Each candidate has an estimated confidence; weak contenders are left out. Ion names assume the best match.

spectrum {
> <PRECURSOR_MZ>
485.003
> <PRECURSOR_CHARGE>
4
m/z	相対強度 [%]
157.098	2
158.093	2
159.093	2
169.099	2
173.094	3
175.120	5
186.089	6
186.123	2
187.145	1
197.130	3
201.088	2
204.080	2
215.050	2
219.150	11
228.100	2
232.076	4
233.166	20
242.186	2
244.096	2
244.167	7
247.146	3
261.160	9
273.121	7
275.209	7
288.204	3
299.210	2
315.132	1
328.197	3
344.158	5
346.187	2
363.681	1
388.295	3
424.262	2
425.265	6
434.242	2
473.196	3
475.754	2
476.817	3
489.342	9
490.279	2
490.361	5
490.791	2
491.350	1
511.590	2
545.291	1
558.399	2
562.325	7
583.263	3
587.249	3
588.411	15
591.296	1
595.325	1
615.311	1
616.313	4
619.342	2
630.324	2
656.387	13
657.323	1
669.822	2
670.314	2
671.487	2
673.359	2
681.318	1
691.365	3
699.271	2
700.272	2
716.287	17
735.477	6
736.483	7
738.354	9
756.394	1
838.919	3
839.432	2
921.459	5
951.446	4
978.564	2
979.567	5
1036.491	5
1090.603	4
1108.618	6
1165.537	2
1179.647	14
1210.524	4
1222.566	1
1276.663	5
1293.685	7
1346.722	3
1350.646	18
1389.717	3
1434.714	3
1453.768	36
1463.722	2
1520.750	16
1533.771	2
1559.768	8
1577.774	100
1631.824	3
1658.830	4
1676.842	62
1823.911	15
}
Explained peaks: 175.12: y1 | 288.20: y2 | 425.27: y3 | 562.33: y4 | 691.37: y5 | 346.19: y5++ | 921.46: y7 | 1036.49: y8 | 1165.54: y9 | 583.26: y9++ | 1350.65: y10 | 1463.72: y11 | 1520.75: y12 | 1577.77: y13 | 1676.84: y14 | 838.92: y14++ | 1823.91: y15 | 261.16: b2 | 158.09: y1-NH3 | 545.29: y4-NH3 | 673.36: y5-H2O | 1559.77: y13-H2O | 1658.83: y14-H2O | 615.31: b11-NH3++ | 233.17: a2 | 157.10: int VG | 219.15: int FV-CO | 247.15: int FV | 299.21: int IK(+57.02)
Rank 1: IFVGGIK(+57.02)EDTEEHHLR
Chance of being right: 45%
Close rivals: LFVGGIK(+57.02)EDTEEHHLR - 45%
Leucine and isoleucine cannot be told apart here.
Observed mass: 1935.983 Da

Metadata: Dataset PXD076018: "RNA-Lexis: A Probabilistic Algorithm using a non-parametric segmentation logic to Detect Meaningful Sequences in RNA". Source species: Homo sapiens. Digestion protease: trypsin. Mass spectrometer: Orbitrap Exploris 480. Processing: isotope clusters collapsed and converted to charge 1; other peaks left as measured.